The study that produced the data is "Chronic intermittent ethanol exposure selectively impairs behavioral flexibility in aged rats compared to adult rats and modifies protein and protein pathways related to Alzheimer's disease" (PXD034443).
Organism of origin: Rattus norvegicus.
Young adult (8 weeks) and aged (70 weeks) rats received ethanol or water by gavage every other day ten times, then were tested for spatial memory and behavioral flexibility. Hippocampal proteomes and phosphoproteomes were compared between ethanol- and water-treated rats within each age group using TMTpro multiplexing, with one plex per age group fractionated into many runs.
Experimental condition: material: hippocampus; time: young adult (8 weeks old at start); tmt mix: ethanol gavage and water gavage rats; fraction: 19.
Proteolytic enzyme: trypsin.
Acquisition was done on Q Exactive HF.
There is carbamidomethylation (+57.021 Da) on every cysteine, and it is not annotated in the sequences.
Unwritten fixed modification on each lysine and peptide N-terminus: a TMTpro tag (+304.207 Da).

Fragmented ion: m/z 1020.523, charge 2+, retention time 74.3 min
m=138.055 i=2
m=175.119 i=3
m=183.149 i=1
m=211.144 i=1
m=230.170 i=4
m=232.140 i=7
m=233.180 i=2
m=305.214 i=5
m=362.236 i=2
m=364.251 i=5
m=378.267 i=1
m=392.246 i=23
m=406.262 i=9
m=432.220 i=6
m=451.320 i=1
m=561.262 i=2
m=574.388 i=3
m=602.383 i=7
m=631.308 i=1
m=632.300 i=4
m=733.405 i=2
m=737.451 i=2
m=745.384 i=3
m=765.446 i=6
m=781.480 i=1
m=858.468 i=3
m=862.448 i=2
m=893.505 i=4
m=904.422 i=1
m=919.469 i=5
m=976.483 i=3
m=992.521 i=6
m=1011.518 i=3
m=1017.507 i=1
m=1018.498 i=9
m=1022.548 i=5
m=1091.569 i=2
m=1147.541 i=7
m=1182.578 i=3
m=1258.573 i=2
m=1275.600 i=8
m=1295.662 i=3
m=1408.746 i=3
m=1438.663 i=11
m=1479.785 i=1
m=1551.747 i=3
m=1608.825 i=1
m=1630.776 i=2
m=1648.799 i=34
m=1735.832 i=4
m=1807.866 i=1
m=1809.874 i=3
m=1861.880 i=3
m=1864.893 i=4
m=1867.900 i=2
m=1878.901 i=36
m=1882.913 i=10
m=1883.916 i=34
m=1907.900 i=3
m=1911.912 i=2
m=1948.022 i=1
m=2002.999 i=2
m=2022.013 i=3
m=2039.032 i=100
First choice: SPLYQECLLAEAEGR 0.99
Modifications: only the fixed ones
Chemical formula: C82[13C]7H143N21[15N]2O29S
Intensity explained: 41%
Peak annotations: y1 (175.119), y2 (232.140), intact tag (305.214), a1 (364.251), b1 (392.246), y4 (432.220), y5 (561.262), a3 (574.388), b3 (602.383), int. PLYQE (631.308), y6 (632.300), a4 (737.451), y7 (745.384), b4 (765.446), y8 (858.468), b5 (893.505), precursor-H2O++ (1011.518), y9 (1018.498), b6 (1022.548), y10 (1147.541), b7 (1182.578), y11-NH3 (1258.573), y11 (1275.600), b8 (1295.662), b9 (1408.746), y12 (1438.663), b10 (1479.785), y13 (1551.747), b11 (1608.825), y14-H2O (1630.776), y14 (1648.799)